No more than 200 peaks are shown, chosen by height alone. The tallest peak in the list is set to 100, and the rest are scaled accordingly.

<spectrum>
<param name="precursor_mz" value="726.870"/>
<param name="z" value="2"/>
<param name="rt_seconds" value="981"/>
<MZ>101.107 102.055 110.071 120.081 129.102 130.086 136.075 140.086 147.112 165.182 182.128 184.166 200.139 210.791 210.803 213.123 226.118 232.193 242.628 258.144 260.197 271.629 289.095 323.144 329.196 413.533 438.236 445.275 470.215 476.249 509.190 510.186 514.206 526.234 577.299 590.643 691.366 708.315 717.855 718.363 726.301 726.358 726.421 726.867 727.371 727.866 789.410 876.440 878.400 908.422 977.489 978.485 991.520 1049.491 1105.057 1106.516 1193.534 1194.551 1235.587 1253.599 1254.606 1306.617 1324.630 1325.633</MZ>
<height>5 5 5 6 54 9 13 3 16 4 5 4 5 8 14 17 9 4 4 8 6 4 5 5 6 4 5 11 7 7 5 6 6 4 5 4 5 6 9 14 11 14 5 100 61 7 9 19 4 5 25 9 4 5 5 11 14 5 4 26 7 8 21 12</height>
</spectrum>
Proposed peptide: KAFETSASGEGGAIK, very strong
Elemental formula: C62H101N17O23
Calculated mass: 1451.7256 Da
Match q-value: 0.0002
Protein: Sorbitol dehydrogenase (LOC116290256, A0A6P8HKA1)
Residues: 330-344
Stretches of unproven order: S8-E10, G11-A13
Assignments: 147.11: y(1) | 260.20: y(2) | 445.28: y(5) | 718.36: y(8) | 789.41: y(9) | 876.44: y(10) | 977.49: y(11) | 1106.52: y(12) | 1253.60: y(13) | 1324.63: y(14) | 200.14: b(2) | 476.25: b(4) | 577.30: b(5) | 1193.53: b(13) | 1306.62: b(14) | 129.10: y(1)-H2O | 130.09: y(1)-NH3 | 1235.59: y(13)-H2O | 182.13: b(2)-H2O | 329.20: b(3)-H2O | 101.11: a(1) | 717.86: precursor-H2O²⁺ | 726.87: precursor²⁺ | 102.06: Imm-E | 120.08: Imm-F | 727.37: precursor²⁺+i | 978.49: y(11)+i | 1254.61: y(13)+i | 1325.63: y(14)+i

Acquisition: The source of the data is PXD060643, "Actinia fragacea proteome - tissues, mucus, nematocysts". The specimen is from Actinia fragacea. The protein sample was treated with trypsin for digestion. The instrument in this experiment was Q Exactive HF.